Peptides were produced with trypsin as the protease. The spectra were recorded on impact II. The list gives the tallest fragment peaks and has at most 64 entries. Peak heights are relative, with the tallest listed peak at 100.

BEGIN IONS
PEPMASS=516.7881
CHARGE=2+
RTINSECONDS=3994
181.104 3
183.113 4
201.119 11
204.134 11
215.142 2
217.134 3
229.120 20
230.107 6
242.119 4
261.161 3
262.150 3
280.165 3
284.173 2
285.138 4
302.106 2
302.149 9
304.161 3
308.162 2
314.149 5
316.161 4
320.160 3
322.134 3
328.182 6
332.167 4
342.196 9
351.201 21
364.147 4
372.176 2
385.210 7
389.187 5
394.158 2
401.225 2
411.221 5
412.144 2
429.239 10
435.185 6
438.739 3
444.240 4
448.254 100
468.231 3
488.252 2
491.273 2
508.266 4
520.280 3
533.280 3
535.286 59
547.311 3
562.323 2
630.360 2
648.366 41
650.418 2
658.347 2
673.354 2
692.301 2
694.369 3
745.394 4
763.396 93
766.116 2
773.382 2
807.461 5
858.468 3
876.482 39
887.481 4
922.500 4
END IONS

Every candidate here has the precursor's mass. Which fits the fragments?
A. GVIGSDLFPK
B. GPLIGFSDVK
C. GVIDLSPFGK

Candidate C. The b and y ions that match come to 3 for A, 0 for B and 9 for C.

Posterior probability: 99%
Ion assignments: y2 204.134 | int(PFG) 302.149 | y3 351.201 | b4 385.210 | y8^2 438.739 | y4 448.254 | y5 535.286 | y6-H2O 630.360 | y6 648.366 | y7-H2O 745.394 | y7 763.396 | y8-H2O 858.468 | y8 876.482